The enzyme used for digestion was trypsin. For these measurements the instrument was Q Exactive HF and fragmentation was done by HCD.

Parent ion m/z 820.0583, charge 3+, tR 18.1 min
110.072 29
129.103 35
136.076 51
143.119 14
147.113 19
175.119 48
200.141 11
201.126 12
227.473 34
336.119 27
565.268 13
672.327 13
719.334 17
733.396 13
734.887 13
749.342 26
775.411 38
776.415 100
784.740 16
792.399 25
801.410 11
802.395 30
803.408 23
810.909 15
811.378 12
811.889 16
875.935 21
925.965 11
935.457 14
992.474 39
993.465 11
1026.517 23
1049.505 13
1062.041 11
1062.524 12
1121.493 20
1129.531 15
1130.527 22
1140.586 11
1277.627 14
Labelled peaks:
y(1) +R 175.12
y(7) 733.40
y(9) +SD 935.46
y(10) +G 992.47
y(11) +H 1129.53
y(11)^2+ 565.27
y(16)^2+ 875.94
y(19)^2+ +TTV 1026.52
y(20)^2+ +A 1062.04
b(3) +GDY 336.12
immonium H 110.07
immonium Y 136.08
Proposed peptide: GDYATTVSH[Carbamidomethyl]NIIHGSDSLASAER, probability 0.35
Precursor neutral mass: 2457.153 Da